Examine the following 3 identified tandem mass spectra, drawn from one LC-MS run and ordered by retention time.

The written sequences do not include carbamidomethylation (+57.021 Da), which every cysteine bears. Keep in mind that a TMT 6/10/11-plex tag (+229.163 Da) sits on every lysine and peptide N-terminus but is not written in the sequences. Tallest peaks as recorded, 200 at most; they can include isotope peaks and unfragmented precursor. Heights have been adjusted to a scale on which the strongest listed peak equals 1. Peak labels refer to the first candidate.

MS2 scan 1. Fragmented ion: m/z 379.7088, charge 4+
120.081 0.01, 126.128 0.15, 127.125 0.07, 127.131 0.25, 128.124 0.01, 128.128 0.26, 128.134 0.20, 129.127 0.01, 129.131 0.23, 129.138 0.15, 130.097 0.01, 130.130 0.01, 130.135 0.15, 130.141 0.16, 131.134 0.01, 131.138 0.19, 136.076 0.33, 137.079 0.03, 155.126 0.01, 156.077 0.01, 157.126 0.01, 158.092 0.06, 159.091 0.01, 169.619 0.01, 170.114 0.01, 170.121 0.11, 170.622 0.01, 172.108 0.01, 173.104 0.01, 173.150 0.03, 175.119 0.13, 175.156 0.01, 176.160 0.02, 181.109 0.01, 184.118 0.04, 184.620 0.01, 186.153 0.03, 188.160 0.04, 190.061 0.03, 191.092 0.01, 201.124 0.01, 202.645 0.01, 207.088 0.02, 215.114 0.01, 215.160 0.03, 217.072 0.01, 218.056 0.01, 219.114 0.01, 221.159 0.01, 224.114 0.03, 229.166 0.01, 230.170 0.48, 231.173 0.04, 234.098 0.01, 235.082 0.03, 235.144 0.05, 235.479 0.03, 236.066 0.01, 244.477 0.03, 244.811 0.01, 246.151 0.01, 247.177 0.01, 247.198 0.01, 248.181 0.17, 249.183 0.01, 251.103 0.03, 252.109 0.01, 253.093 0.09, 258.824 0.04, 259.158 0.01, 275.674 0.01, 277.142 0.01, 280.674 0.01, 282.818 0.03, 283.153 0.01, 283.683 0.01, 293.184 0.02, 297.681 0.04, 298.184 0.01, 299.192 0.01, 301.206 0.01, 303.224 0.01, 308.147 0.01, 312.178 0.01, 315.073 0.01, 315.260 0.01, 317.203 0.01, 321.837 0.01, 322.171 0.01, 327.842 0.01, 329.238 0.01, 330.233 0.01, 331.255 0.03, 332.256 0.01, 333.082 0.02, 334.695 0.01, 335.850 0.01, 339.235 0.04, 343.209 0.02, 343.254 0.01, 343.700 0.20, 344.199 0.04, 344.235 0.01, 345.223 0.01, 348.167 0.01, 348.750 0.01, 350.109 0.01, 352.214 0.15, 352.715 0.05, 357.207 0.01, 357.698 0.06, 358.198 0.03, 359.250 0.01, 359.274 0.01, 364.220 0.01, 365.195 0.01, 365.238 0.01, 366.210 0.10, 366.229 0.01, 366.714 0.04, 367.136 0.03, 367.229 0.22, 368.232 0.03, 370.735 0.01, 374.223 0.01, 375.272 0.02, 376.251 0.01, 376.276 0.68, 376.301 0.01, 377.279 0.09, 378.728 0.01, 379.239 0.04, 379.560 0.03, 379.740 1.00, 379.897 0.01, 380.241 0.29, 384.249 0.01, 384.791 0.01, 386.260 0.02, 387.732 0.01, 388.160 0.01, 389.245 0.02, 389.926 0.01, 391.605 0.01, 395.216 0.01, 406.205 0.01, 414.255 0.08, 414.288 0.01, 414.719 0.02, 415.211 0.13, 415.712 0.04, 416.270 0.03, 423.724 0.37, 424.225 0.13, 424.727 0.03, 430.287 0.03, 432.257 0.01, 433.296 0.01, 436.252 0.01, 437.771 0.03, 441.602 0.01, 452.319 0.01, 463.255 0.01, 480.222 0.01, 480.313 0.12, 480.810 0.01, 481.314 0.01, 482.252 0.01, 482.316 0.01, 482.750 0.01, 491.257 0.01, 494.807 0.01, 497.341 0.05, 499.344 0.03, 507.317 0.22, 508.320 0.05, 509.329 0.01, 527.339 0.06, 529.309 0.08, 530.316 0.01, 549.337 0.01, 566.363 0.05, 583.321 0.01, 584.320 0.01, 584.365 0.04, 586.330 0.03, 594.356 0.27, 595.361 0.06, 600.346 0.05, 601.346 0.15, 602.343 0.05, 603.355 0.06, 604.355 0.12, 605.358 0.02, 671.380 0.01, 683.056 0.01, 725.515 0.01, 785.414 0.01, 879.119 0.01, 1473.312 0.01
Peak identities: 376.276 y1 | 507.317 y2 | 785.414 y4 | 367.229 b1 | 184.118 b1^2 | 480.313 b2 | 594.356 b3 | 297.681 b3^2 | 366.210 b4^2 | 244.477 b4^3 | 423.724 b5^2 | 282.818 b5^3 | 359.250 y1-NH3 | 357.207 b4-H2O^2 | 357.698 b4-NH3^2 | 414.719 b5-H2O^2 | 415.211 b5-NH3^2 | 339.235 a1 | 452.319 a2 | 566.363 a3 | 224.114 internal NH-CO | 252.109 internal NH | 253.093 internal HD | 365.195 internal LNH | 367.136 internal NHD | 480.222 internal LNHD | 136.076 imm(Y) | 230.170 cleaved tag | 126.128 reporter | 127.125 reporter | 127.131 reporter | 128.124 reporter | 128.128 reporter | 128.134 reporter | 129.127 reporter | 129.131 reporter | 129.138 reporter | 130.130 reporter | 130.135 reporter | 130.141 reporter | 131.134 reporter | 131.138 reporter | 137.079 imm(Y) iso1 | 184.620 b1^2 iso1 | 231.173 cleaved tag iso1 | 244.811 b4^3 iso1 | 283.153 b5^3 iso1 | 298.184 b3^2 iso1 | 358.198 b4-NH3^2 iso1 | 366.714 b4^2 iso1 | 368.232 b1 iso1 | 377.279 y1 iso1 | 415.712 b5-NH3^2 iso1 | 424.225 b5^2 iso1 | 424.727 b5^2 iso2 | 481.314 b2 iso1 | 508.320 y2 iso1 | 595.361 b3 iso1
Possible peptides: {"HLNHDYMK": "99%"}
Precursor mass error: -0.6 ppm; Measured neutral mass: 1514.806 Da

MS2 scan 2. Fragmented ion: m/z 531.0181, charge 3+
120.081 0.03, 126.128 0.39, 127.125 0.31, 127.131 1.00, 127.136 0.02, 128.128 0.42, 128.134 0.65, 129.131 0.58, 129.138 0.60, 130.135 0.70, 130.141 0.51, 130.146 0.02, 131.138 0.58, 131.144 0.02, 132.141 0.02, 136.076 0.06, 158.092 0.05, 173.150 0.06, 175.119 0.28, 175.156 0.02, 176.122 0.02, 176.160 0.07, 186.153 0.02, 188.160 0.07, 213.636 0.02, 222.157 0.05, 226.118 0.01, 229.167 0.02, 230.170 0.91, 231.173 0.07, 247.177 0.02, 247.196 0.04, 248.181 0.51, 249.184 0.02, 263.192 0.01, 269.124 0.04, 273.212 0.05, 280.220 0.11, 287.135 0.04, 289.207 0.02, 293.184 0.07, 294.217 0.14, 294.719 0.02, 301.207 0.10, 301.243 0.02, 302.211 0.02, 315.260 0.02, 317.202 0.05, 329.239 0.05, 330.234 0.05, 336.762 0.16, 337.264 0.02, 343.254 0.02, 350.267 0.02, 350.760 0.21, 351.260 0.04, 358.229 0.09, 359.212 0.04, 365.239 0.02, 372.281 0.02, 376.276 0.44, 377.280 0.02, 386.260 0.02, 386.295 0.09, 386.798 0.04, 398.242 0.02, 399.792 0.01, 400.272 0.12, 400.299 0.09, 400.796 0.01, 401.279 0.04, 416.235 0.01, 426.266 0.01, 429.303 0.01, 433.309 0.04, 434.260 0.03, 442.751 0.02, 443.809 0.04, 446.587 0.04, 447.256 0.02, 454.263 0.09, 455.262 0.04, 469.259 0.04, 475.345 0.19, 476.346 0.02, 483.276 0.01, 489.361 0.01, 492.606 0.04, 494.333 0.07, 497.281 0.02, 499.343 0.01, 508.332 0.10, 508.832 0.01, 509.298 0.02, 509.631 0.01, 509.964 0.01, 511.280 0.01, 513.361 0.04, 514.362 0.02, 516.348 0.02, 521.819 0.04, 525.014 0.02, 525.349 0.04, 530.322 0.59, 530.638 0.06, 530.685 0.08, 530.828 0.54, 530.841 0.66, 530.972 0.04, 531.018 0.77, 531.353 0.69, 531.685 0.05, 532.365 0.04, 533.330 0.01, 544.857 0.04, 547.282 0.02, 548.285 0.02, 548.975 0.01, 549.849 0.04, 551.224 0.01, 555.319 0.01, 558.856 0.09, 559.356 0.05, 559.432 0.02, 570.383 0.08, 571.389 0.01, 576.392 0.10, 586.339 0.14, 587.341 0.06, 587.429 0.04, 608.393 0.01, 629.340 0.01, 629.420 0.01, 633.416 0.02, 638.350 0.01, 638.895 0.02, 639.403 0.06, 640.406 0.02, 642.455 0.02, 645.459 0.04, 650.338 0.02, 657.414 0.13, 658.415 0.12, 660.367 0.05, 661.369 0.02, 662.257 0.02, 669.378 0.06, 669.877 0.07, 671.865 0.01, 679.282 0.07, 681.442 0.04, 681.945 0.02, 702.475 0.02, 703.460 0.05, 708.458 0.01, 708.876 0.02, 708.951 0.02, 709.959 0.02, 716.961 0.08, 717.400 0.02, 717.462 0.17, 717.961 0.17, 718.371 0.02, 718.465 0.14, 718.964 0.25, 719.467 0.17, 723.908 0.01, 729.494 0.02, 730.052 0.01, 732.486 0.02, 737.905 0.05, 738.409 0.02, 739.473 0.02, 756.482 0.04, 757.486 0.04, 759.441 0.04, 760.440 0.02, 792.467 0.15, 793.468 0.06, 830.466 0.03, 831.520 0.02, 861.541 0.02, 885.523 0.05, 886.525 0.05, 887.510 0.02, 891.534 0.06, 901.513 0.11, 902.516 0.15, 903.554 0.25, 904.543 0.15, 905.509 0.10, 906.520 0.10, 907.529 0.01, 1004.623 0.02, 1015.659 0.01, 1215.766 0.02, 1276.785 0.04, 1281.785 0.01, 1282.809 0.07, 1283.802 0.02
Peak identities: 376.276 y1 | 475.345 y2 | 576.392 y3 | 792.467 y5 | 891.534 y6 | 1004.623 y7 | 587.429 b1 | 294.217 b1^2 | 350.760 b2^2 | 443.809 b4^2 | 1015.659 b5 | 508.332 b5^2 | 558.856 b6^2 | 1215.766 b7 | 608.393 b7^2 | 549.849 b6-H2O^2 | 559.432 a1 | 525.014 p-H2O^3 | 531.018 p^3 | 230.170 cleaved tag | 126.128 reporter | 127.125 reporter | 127.131 reporter | 127.136 reporter | 128.128 reporter | 128.134 reporter | 129.131 reporter | 129.138 reporter | 130.135 reporter | 130.141 reporter | 130.146 reporter | 131.138 reporter | 131.144 reporter | 132.141 reporter iso1 | 231.173 cleaved tag iso1 | 294.719 b1^2 iso1 | 351.260 b2^2 iso1 | 377.280 y1 iso1 | 476.346 y2 iso1 | 508.832 b5^2 iso1 | 531.353 p^3 iso1 | 531.685 p^3 iso2 | 559.356 b6^2 iso1 | 793.468 y5 iso1
Possible peptides: {"KLVSETVK": "99%"}
Precursor mass error: -0.0 ppm; Measured neutral mass: 1590.032 Da
Further peaks fit a co-eluting peptide: AVLGSVER, 2+, precursor 530.32. Ions: 175.119 y1 | 513.361 b3 | 547.282 y5 | 570.383 b4 | 657.414 b5 | 660.367 y6 | 756.482 b6 | 759.441 y7 | 885.523 b7

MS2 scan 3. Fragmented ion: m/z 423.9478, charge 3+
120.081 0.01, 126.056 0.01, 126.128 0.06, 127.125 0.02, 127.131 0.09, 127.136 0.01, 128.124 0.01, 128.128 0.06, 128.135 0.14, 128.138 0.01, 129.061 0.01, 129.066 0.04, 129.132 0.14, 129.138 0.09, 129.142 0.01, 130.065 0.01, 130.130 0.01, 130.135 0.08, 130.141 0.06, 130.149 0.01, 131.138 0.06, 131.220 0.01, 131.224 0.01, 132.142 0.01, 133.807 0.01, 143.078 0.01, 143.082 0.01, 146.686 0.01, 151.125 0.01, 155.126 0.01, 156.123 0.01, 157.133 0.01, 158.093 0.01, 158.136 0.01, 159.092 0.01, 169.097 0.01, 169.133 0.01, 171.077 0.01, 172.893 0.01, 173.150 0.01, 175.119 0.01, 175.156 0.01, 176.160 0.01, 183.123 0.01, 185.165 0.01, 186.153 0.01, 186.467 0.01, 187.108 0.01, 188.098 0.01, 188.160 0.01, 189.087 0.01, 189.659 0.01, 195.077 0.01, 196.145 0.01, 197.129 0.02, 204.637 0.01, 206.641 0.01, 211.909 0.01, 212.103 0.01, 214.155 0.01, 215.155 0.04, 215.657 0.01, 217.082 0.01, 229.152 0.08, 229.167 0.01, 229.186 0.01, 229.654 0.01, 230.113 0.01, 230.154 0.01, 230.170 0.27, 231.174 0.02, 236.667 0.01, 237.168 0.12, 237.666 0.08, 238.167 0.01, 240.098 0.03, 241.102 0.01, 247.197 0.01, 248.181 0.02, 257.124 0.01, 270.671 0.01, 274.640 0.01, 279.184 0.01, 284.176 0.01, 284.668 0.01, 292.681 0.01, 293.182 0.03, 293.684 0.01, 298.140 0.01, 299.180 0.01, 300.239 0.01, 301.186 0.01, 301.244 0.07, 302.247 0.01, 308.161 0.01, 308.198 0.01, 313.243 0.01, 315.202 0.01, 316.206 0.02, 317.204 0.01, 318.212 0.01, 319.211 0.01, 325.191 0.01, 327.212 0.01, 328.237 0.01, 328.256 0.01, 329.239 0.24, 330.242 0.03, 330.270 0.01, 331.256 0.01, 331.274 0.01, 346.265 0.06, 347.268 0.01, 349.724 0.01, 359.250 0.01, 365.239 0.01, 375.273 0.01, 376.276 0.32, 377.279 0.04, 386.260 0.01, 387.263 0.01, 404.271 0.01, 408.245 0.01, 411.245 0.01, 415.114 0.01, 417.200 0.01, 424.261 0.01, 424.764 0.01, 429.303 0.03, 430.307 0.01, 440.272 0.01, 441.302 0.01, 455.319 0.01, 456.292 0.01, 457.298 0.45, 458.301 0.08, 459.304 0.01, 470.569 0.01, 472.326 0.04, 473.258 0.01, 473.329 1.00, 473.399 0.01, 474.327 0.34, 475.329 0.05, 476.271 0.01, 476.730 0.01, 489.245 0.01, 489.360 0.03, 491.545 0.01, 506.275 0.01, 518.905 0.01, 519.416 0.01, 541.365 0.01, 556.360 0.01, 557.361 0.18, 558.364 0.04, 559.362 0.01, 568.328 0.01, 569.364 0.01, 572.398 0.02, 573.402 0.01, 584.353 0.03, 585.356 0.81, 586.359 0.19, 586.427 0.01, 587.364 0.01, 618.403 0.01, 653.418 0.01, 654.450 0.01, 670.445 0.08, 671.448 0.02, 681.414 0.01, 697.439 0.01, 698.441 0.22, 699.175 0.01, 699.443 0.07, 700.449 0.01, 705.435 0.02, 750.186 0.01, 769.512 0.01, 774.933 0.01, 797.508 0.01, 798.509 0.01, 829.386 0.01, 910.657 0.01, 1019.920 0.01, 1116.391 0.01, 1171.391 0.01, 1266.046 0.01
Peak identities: 376.276 y1 | 473.329 y2 | 237.168 y2^2 | 572.398 y3 | 229.167 y4^3 | 329.239 b1 | 457.298 b2 | 585.356 b3 | 698.441 b4 | 797.508 b5 | 359.250 y1-NH3 | 455.319 y2-H2O | 440.272 b2-NH3 | 568.328 b3-NH3 | 681.414 b4-NH3 | 301.244 a1 | 429.303 a2 | 557.361 a3 | 670.445 a4 | 769.512 a5 | 169.133 internal VP-CO | 197.129 internal VP | 257.124 internal QQ | 230.170 cleaved tag | 126.128 reporter | 127.125 reporter | 127.131 reporter | 127.136 reporter | 128.124 reporter | 128.128 reporter | 128.135 reporter | 128.138 reporter | 129.132 reporter | 129.138 reporter | 129.142 reporter | 130.130 reporter | 130.135 reporter | 130.141 reporter | 130.149 reporter | 131.138 reporter | 132.142 reporter iso1 | 231.174 cleaved tag iso1 | 302.247 a1 iso1 | 330.242 b1 iso1 | 377.279 y1 iso1 | 430.307 a2 iso1 | 458.301 b2 iso1 | 459.304 b2 iso2 | 558.364 a3 iso1 | 559.362 a3 iso2 | 573.402 y3 iso1 | 586.359 b3 iso1 | 587.364 b3 iso2 | 671.448 a4 iso1 | 699.443 b4 iso1 | 700.449 b4 iso2 | 798.509 b5 iso1
Possible peptides: {"VQQLVPK": "99%"}
Precursor mass error: -0.5 ppm; Measured neutral mass: 1268.822 Da

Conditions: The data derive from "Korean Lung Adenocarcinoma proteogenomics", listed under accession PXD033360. Sample from Homo sapiens. Conditions of this sample: material: lung tissue; clinical group: never-smoker lung adenocarcinoma without EGFR or ALK alteration; extract: tryptic peptides, high-pH reversed-phase fraction, global proteome; fraction: 21. The enzyme used for digestion was trypsin. The fragmentation method was HCD, and the measurements were made on Q Exactive.